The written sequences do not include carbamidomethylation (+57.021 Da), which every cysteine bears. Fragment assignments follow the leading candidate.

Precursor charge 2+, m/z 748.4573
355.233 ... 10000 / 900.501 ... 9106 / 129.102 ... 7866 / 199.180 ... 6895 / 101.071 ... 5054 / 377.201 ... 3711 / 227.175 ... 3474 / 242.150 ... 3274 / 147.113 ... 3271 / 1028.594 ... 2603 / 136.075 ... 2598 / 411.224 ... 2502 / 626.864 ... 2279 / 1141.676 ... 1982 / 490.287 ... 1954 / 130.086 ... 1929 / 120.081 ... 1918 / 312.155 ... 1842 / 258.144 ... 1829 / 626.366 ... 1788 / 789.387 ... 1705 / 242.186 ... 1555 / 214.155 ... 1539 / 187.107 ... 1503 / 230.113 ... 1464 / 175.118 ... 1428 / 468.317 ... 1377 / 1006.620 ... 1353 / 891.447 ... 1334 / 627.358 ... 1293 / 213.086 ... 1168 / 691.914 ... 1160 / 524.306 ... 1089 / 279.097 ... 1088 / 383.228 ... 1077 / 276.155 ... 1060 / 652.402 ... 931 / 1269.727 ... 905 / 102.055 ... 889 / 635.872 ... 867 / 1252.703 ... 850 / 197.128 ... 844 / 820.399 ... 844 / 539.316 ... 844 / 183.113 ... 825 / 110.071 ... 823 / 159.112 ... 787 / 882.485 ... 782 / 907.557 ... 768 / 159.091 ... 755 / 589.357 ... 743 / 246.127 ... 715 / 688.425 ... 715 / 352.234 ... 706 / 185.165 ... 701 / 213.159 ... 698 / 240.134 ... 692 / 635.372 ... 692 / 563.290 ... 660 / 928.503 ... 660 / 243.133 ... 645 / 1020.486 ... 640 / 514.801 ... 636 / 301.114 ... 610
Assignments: y1 +K (147.113); y2 +E (276.155); y3 +T (377.201); y4 +I (490.287); y5 +V (589.357); y6 +V (688.425); y8 +PD (900.501); y9 +K (1028.594); y9^2 (514.801); y10 +L (1141.676); y11 +Q (1269.727); y11^2 (635.372); y12^2 +I (691.914); b2 +II (227.175); b3 +Q (355.233); b4 +L (468.317); b8 (907.557); b9 +V (1006.620); y1-H2O (129.102); y1-NH3 (130.086); y2-H2O (258.144); y8-H2O (882.485); y11-NH3 (1252.703); y11-H2O^2 (626.366); y11-NH3^2 (626.864); a2 (199.180); internal-VI-CO (185.165); internal-PD (213.086); internal-VI (213.159); internal-IQ-CO (214.155); internal-IQ (242.150); internal-LK (242.186); internal-PDV (312.155); internal-PDVV (411.224); internal-PDVVI (524.306); immonium Q (101.071); immonium E (102.055); y11^2 iso1 (635.872)
Assignment: IIQLKPDVVITEK (99%)
Chemical formula: C69H122N16O20; Precursor mass error: -1.4 ppm; Share of listed intensity explained: 77%; Bonds covered: 11 of 12; Protein: T-complex protein 1 subunit gamma (CCT3, P49368); Protein positions: 282-294

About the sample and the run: Organism of origin: Homo sapiens. Experimental condition: run type: fraction series; strain: MHCC97H; material: cells; health: hepatocellular carcinoma; method: Q Exactive, data-dependent LC-MS/MS. Ions fragmented via HCD.